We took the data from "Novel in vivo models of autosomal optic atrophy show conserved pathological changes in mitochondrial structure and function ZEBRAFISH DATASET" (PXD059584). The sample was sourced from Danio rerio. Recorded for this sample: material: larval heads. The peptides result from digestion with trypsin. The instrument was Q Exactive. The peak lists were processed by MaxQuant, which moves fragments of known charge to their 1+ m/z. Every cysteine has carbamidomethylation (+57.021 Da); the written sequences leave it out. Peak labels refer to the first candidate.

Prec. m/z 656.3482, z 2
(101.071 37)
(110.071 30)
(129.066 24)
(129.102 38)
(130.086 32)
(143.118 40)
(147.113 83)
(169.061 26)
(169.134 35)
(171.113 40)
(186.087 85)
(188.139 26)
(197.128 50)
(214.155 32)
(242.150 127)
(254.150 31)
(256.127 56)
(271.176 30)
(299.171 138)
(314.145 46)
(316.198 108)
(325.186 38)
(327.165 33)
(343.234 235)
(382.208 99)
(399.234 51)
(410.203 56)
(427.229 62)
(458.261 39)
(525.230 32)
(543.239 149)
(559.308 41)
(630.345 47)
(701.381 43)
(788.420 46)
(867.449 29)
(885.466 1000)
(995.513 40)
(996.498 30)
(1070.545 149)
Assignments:
y1 +K: 147.11
y3 +PV: 343.23
y4 +D: 458.26
y5 +T: 559.31
y6 +A: 630.35
y7 +A: 701.38
y8 +S: 788.42
y9 +P: 885.47
y11 +GQ: 1070.55
b2 +AG: 129.07
b3 +I: 242.15
b4 +G: 299.17
b5 +Q: 427.23
y1-18: 129.10
y1-17: 130.09
y9-18: 867.45
y10-18: 995.51
y10-17: 996.50
b5-17: 410.20
a2: 101.07
a3: 214.16
a4: 271.18
a5: 399.23
int(GI-28): 143.12
int(PV-28): 169.13
int(GI): 171.11
int(GQ): 186.09
int(PV): 197.13
int(PSA): 256.13
int(PSAA): 327.17
int(PSAATD): 543.24
Assignment: AGIGQPSAATDPVK
Certainty: 99%
Modified residues: none; Elemental formula: C56H94N16O20; Calculated monoisotopic mass: 1310.6830 Da; Error: -0.9 ppm; Cleavages seen: 11 of 13; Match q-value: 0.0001; Source protein: Titin isoform X1 (ttn.1, A0AC58GHJ4); Protein positions: 7545-7558; Protein's organism: Danio rerio; Neutral mass: 1310.682 Da; Order not fixed by the main ion series: A1-G2, P12-V13